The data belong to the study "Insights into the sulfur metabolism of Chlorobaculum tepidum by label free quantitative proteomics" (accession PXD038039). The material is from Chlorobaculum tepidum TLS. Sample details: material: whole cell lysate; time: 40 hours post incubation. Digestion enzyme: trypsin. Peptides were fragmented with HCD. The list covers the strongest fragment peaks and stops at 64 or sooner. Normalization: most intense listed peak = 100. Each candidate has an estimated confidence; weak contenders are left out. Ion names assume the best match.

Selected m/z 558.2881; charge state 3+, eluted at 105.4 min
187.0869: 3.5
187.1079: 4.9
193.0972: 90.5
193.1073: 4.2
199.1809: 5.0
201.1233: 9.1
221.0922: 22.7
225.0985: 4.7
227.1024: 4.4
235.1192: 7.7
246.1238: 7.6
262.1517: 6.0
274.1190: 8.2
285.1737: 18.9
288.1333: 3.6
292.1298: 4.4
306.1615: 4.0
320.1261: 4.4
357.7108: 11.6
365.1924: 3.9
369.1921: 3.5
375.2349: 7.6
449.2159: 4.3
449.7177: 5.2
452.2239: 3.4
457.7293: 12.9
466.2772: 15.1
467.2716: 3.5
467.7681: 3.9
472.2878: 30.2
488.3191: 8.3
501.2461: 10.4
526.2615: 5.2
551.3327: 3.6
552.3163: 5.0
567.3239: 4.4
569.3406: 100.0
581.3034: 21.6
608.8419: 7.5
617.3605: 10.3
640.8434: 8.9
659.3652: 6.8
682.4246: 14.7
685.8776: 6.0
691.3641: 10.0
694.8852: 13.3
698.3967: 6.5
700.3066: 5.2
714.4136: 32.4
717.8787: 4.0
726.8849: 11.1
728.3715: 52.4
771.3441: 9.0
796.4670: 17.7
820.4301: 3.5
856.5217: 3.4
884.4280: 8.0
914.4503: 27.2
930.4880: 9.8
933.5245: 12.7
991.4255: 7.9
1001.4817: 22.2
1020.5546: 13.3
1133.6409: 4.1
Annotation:
ion	m/z
y2	262.1517
y3	375.2349
y4	472.2878
y5	569.3406
y5 2+	285.1737
y6	682.4246
y7	796.4670
y8	933.5245
y8 2+	467.2716
y9	1020.5546
y10	1133.6409
y10 2+	567.3239
y11 2+	640.8434
y12 2+	691.3641
y13 2+	726.8849
b2	221.0922
b3	292.1298
b9	991.4255
y5-H2O	551.3327
y5-NH3	552.3163
y11-CH4SO 2+	608.8419
y12-CH4SO 2+	659.3652
y13-CH4SO 2+	694.8852
y13-H2O 2+	717.8787
b3-H2O	274.1190
a2	193.0972
int IS	201.1233
int SH	225.0985
int ATM[Oxidation]	320.1261
int HNI	365.1924
int ISHN	452.2239
Match: GYATM[Oxidation]ISHNIPPLSR
Assignment confidence: 99%
Error: +1.3 ppm
Share of listed intensity explained: 57%
From protein: magnesium chelatase (CT1955, H2VFJ5)
Residues: 651-665
Measured neutral mass: 1671.842 Da